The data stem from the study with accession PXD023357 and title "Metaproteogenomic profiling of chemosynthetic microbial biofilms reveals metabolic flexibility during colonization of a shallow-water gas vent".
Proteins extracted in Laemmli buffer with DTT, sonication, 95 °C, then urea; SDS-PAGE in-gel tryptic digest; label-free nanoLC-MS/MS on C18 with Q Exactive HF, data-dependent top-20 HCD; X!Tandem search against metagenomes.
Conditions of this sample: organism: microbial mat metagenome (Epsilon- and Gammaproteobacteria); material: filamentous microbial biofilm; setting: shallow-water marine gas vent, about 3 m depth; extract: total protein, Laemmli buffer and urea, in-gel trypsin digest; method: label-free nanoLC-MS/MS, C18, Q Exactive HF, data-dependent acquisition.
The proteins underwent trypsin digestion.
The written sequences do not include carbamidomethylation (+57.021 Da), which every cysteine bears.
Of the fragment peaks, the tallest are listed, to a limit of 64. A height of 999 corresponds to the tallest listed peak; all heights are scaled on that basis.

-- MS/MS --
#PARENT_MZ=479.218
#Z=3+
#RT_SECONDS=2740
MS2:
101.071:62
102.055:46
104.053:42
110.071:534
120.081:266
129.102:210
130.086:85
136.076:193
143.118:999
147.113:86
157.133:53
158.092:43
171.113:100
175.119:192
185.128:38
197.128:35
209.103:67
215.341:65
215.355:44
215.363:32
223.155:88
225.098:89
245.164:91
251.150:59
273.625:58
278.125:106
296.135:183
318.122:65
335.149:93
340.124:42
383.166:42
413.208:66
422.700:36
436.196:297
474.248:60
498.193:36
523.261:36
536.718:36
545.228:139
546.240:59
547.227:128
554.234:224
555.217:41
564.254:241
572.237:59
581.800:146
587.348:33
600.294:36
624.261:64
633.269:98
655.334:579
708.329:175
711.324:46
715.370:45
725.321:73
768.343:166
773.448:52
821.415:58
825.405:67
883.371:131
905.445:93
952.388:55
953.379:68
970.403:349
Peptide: GISAHSN[+0.9840]GFQTCR
ID confidence: secure
Modified residues: deamidation on N7; Molecular formula: C58H90N20O21S; Bond coverage: 10 of 12; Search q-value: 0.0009; Neutral mass: 1434.632 Da
Fragment ions: {"y1": 175.119, "y2": 335.149, "y3": 436.196, "y4": 564.254, "y5": 711.324, "y6": 768.343, "y7": 883.371, "y8": 970.403, "y9²⁺": 554.234, "y11²⁺": 633.269, "b2": 171.113, "b8": 725.321, "y1-NH3": 158.092, "y2-NH3": 318.122, "y4-H2O": 546.240, "y4-NH3": 547.227, "y4-H2O²⁺": 273.625, "y8-H2O": 952.388, "y8-NH3": 953.379, "y9-H2O²⁺": 545.228, "y11-H2O²⁺": 624.261, "a2": 143.118, "int AH": 209.103, "int HS": 225.098, "int SAH-H2O": 278.125, "int SAH": 296.135, "int HSN[+0.9840]": 340.124, "int SAHS": 383.166, "immonium Q": 101.071, "immonium H": 110.071, "immonium F": 120.081}